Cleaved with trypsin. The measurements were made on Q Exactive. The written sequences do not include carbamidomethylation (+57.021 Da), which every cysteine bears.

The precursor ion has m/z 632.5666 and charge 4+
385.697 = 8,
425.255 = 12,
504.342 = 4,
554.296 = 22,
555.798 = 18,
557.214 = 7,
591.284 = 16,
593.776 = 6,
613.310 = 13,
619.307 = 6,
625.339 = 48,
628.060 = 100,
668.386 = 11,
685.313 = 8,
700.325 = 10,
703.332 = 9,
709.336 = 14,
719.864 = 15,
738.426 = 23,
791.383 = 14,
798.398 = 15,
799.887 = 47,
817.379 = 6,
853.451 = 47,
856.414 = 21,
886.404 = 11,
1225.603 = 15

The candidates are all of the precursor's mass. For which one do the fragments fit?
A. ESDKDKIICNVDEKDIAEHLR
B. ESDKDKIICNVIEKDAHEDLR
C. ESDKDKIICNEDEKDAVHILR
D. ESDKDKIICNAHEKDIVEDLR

A fits best. Matched b and y ions by option: 13 for A, 6 for B, 4 for C and 4 for D.

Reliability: firm
Matched peaks: y3 at 425.26; y4 at 554.30; y9²⁺ at 555.80; b5-H2O at 557.21; b10-NH3²⁺ at 593.78; y10²⁺ at 613.31; y5 at 625.34; parent-H2O⁴⁺ at 628.06; b6-H2O at 685.31; b12-H2O²⁺ at 700.33; b6 at 703.33; b12²⁺ at 709.34; y12²⁺ at 719.86; y6 at 738.43; y13-NH3²⁺ at 791.38; b7-H2O at 798.40; y13²⁺ at 799.89; y7 at 853.45; y14²⁺ at 856.41; b15-H2O²⁺ at 886.40; y10 at 1225.60